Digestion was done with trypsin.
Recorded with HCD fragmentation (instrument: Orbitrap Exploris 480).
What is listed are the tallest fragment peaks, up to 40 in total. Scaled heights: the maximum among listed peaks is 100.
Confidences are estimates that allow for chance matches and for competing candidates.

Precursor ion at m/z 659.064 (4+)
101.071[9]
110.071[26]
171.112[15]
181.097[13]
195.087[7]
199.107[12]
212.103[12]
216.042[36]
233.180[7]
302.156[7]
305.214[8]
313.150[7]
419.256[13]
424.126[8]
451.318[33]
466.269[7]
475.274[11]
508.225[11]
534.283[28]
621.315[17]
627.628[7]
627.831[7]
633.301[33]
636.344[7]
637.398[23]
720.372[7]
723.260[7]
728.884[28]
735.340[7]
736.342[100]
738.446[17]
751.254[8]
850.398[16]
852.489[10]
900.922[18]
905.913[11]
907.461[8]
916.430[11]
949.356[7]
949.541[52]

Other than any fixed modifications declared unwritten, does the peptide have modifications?
Yes, it is modified: a TMTpro tag on the N-terminus, phosphorylation on Y7 and a TMTpro tag on K17.

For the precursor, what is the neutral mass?
The calculation (m/z − 1.00728) × 4 returns 2632.227 Da.

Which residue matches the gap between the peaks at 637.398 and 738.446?
Gap: 101.048 | Match: threonine (T) | Residue mass: 101.048

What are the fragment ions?
b4 (736.342), y5 (949.541), imm Y(ph) (216.042), y13 3+ (633.301), y1 (451.318), y10 2+ (728.884), b2 (534.283), imm H (110.071), y2 (637.398), y12 2+ (900.922), b3 (621.315), y3 (738.446), y11 2+ (850.398), int. PT-CO (171.112), int. PT-H2O (181.097), b1 (419.256), int. PN (212.103), int. PT (199.107), y5 2+ (475.274), b6-H2O (916.430), y4 (852.489), imm Q (101.071), intact tag (305.214), y10-NH3 2+ (720.372), int. PNT (313.150), y8-NH3 2+ (627.831), int. GH (195.087), y5-H2O 2+ (466.269), y8 2+ (636.344)

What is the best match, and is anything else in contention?
[+304.2071]-NDSDPTY[+79.9663]GQQGHPNTWK[+304.2071] - 98%

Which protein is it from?
Lipoma-preferred partner (LPP, Q93052), residues 311 to 327.

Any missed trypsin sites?
It has none.